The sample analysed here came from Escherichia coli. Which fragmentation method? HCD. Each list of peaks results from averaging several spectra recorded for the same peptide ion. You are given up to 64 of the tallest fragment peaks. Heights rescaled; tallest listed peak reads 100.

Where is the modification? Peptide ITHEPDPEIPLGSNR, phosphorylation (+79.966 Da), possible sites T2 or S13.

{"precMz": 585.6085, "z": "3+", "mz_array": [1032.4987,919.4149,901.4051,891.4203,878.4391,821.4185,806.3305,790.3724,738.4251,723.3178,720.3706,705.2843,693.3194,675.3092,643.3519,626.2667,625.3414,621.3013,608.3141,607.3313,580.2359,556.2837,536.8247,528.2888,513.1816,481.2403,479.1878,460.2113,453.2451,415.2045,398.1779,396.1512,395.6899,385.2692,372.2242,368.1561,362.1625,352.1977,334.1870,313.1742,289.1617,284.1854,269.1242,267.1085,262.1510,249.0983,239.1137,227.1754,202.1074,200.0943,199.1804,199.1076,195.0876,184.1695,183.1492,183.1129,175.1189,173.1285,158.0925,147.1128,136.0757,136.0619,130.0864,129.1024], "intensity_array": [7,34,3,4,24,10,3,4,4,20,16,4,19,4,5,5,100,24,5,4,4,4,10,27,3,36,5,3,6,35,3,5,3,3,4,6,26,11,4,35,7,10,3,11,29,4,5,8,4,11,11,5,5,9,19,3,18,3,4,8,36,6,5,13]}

Compatible with y6^2+ at 362.1625, b4 at 481.2403 and b8 at 919.4149: S13. Not compatible: T2. The site is S13: ITHEPDPEIPLGS[Phospho]NR.

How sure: 99%
Fragment ions: y1-NH3 (158.0925), y1 (175.1189), int(TH) (239.1137), int(HE-H2O) (249.0983), int(HE) (267.1085), y2 (289.1617), y6-H3PO4^2+ (313.1742), b3-H2O (334.1870), b3 (352.1977), y6^2+ (362.1625), int(THE) (368.1561), b7^2+ (395.6899), y4-H3PO4 (415.2045), a4 (453.2451), b8^2+ (460.2113), int(HEPD) (479.1878), b4 (481.2403), y4 (513.1816), y5-H3PO4 (528.2888), y6-H3PO4 (625.3414), y5 (626.2667), b6-H2O (675.3092), b6 (693.3194), y6 (723.3178), y7-H3PO4 (738.4251), b7 (790.3724), a8 (891.4203), b8-H2O (901.4051), b8 (919.4149), b9 (1032.4987)